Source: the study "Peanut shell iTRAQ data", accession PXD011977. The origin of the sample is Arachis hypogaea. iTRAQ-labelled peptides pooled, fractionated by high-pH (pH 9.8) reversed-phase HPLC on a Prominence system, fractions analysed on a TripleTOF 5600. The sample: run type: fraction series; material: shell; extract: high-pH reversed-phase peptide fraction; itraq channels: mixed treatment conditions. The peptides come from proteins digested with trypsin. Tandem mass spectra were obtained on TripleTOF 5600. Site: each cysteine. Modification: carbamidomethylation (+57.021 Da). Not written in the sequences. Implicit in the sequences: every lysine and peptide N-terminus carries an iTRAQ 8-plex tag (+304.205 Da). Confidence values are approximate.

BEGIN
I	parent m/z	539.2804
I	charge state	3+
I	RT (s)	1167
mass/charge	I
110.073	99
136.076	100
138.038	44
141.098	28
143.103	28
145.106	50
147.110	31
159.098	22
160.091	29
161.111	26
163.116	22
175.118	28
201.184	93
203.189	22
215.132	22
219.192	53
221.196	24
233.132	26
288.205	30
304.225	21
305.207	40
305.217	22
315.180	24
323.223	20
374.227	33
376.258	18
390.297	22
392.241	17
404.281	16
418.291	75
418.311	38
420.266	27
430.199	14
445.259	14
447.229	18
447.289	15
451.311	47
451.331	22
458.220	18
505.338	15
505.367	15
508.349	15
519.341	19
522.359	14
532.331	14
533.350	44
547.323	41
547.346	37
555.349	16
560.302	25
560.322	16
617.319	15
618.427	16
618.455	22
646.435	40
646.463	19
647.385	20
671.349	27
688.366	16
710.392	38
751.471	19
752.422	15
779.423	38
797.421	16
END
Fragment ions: imm(Y) 136.076, b1 418.291, b3 710.392, b4-H2O 779.423, b2 547.346, y1 175.118, y6-NH3 671.349, y3-H2O 315.180, a1 390.297, a2 519.341, y4 447.229, y6 688.366, b4 797.421, y5 560.322, y4-NH3 430.199
Best match: IEYSMQLNASR
Chance of being right: 0.99
Runners-up: none close
Mods: only the fixed ones | Precursor mass error: -9.2 ppm | Backbone bonds with an ion: 8 of 10 | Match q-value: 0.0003 | Measured neutral mass: 1614.819 Da | Order not fixed by the main ion series: N8-S10